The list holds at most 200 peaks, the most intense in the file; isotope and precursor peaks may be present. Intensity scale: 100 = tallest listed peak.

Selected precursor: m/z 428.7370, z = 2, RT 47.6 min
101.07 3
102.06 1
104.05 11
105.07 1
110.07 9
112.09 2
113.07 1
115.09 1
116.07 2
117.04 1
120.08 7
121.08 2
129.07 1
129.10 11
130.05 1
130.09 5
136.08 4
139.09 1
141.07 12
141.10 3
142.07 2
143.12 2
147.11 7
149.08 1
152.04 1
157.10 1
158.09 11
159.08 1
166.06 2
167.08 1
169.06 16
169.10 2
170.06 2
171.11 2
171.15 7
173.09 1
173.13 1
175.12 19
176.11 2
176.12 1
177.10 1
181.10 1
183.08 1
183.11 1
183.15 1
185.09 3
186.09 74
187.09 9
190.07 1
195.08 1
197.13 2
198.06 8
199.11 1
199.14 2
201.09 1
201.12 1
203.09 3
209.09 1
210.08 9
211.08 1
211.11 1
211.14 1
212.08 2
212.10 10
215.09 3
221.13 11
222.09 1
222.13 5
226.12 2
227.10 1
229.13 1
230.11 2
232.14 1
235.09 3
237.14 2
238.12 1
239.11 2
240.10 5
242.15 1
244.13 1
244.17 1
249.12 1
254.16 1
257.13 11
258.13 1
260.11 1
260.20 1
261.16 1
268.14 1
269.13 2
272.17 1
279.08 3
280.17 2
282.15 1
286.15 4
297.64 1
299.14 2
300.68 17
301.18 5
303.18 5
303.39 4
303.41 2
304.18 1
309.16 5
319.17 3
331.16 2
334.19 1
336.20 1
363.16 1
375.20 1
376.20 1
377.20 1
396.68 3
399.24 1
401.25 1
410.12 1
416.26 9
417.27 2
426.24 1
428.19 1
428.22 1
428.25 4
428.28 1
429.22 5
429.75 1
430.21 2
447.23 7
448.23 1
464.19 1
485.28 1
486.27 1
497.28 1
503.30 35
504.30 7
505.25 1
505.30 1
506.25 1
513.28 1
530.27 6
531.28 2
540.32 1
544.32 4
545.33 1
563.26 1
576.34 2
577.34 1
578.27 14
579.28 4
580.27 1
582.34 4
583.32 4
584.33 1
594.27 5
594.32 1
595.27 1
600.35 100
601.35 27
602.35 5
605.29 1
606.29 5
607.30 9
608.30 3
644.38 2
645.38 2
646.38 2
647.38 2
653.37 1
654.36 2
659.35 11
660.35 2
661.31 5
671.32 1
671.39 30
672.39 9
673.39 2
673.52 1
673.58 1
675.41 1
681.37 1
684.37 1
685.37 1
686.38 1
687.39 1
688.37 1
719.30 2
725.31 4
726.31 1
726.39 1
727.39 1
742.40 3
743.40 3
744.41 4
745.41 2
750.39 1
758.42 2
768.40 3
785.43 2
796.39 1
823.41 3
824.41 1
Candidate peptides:
- ANAPSIQR - very strong
Calculated mass: 855.4563 Da; Precursor error: +3.7 ppm; Bond coverage: 7 of 7; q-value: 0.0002; Protein: GH05406p (mRpS30, Q9VXP3); Protein positions: 442-449; Species: Drosophila melanogaster; Peptide ends: one end was not made by the enzyme
Ion assignments: y5 600.35, b2 186.09, y4 503.30, y6 671.39, y5 M+1 601.35, y1 175.12, y5^2+ 300.68, b2-NH3 169.06, b3 257.13, a2 158.09, b2 M+1 187.09, y3 416.26, y6 M+1 672.39, y4 M+1 504.30, y2 303.18, y5 M+2 602.35, b3-NH3 240.10, y5^2+ M+1 301.18, y5-NH3 583.32, y5-H2O 582.34, y2-NH3 286.15, int(PS) 185.09, immonium Q 101.07, int(AP-CO) 141.10, y7-NH3 768.40, b3-H2O 239.11, int(AP) 169.10, immonium R-NH3 112.09, y6-NH3 654.36, y6 M+2 673.39, y7 785.43, b2-NH3 M+1 170.06, y3 M+1 417.27, y4-H2O 485.28, int(SI) 201.12, y6-H2O 653.37, y5-NH3 M+1 584.33, int(PS-CO) 157.10, y6^2+ 336.20, int(PSIQ) 426.24, int(IQ) 242.15, y4 M+2 505.30, a3 229.13, int(SI-H2O) 183.11, int(PS-H2O) 167.08, y2 M+1 304.18, y3-NH3 399.24, y1 M+1 176.12, y4-NH3 486.27, int(SI-CO) 173.13, b3 M+1 258.13

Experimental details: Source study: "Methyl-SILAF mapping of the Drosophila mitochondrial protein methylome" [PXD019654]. Species of origin: Drosophila melanogaster. Protease for the digest: trypsin. Fragmentation method: HCD.